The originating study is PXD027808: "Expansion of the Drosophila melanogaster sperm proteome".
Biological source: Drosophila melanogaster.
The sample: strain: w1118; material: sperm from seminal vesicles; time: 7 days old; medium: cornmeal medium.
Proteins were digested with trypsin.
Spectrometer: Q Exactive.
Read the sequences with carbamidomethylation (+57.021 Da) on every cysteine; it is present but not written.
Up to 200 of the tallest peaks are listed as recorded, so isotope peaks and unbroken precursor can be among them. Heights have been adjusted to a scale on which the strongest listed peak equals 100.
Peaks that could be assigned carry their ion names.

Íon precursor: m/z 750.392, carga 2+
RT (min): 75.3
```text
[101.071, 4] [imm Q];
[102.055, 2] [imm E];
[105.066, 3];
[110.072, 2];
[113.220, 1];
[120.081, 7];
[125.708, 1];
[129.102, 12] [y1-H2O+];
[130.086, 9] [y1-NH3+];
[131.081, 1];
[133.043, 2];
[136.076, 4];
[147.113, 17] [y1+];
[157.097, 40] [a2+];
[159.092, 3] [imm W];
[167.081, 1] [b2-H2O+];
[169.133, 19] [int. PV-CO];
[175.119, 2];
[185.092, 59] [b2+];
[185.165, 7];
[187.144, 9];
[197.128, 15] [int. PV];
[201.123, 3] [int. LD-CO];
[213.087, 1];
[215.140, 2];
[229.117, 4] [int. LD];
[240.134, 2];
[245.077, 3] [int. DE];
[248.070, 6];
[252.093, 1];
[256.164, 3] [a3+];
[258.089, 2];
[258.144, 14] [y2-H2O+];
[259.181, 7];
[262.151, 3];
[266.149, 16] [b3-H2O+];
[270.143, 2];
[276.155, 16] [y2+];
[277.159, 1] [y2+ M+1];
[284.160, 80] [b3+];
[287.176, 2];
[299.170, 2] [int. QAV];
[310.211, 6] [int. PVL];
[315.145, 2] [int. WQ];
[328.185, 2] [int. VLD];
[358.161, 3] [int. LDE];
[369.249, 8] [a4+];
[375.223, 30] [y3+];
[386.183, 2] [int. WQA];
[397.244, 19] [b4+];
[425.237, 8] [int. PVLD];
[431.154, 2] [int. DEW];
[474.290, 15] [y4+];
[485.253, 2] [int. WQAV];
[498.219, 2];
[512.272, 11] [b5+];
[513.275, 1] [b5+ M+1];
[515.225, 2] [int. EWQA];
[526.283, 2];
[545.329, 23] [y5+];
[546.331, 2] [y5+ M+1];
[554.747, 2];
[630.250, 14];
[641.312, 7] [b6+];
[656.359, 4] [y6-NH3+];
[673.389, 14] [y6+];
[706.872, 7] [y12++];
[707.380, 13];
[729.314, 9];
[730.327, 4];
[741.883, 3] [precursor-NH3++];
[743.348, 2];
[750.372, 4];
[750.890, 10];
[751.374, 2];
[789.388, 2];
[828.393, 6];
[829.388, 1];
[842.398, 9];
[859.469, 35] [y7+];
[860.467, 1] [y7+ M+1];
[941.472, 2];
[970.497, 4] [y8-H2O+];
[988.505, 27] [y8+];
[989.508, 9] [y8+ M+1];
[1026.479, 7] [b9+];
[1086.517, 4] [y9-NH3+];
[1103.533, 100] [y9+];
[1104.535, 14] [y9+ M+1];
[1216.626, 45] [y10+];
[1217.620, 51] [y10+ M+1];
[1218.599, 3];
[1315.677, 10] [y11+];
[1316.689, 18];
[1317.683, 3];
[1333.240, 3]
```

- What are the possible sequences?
  SPVLDEWQAVVEK, probability 0.99

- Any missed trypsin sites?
  No missed sites.